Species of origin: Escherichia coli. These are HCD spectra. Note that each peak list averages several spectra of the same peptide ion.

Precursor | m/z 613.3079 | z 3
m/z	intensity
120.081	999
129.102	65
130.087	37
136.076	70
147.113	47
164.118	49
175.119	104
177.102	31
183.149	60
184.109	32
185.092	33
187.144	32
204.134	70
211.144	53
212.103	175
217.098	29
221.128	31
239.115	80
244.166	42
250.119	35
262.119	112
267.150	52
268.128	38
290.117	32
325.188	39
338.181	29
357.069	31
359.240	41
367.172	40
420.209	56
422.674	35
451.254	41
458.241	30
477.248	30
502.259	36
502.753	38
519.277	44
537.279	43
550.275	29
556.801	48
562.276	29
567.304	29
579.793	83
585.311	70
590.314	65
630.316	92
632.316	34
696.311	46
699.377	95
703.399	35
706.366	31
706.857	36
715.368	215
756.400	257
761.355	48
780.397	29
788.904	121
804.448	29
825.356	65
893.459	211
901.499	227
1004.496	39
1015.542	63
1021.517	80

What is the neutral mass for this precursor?
That works out to 1836.902 Da: (m/z − 1.00728) × 3.

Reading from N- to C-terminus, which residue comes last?
Arginine, R.

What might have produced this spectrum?
GGFFGLTHQHGPNELAR 99%

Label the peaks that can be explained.
175.12: y1+
359.24: y3+
699.38: y6+
756.40: y7+
893.46: y8+
1021.52: y9+
579.79: y10++
630.32: y11++
715.37: y13++
788.90: y14++
262.12: b3+
1004.50: y9-NH3+
502.26: y9-H2O++
502.75: y9-NH3++
706.37: y13-H2O++
706.86: y13-NH3++
780.40: y14-NH3++
184.11: int. PN-CO
212.10: int. PN
239.12: int. TH
367.17: int. THQ
120.08: F immonium

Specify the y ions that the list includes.
y1, y3, y6, y7, y8, y9, y10, y11, y13 and y14.

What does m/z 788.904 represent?
m/z: 788.904 | Ion: y14++ | Description: the last 14 residues (FGLTHQHGPNELAR), charge 2+

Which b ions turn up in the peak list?
b3.

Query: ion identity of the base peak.
m/z 120.081, ion F immonium, the immonium ion of phenylalanine.